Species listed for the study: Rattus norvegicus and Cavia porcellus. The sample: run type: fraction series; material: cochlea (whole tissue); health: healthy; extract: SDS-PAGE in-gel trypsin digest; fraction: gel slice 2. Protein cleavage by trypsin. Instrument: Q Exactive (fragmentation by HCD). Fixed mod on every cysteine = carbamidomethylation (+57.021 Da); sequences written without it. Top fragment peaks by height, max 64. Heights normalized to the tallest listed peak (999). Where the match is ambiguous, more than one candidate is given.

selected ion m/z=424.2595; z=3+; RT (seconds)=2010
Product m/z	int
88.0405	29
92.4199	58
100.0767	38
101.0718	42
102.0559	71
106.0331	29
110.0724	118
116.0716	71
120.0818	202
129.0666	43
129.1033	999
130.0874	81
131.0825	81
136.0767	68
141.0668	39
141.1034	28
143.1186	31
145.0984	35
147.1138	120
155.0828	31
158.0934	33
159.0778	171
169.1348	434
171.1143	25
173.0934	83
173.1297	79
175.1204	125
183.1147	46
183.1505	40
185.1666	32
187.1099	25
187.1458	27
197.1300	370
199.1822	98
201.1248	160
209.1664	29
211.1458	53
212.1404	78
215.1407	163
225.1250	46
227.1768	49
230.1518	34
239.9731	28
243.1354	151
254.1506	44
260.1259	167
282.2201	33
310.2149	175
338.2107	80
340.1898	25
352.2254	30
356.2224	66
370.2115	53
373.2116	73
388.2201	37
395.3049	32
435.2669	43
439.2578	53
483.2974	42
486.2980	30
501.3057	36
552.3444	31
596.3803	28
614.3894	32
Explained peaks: 147.11 [y1] | 187.11 [b2] | 373.21 [b4] | 486.30 [b5] | 614.39 [b6] | 129.10 [y1-H2O] | 130.09 [y1-NH3] | 596.38 [b6-H2O] | 102.06 [Imm-E]
Proposed sequence: SVVSLKRGAEPK
Assignment confidence: 0.65
Measured neutral mass: 1269.757 Da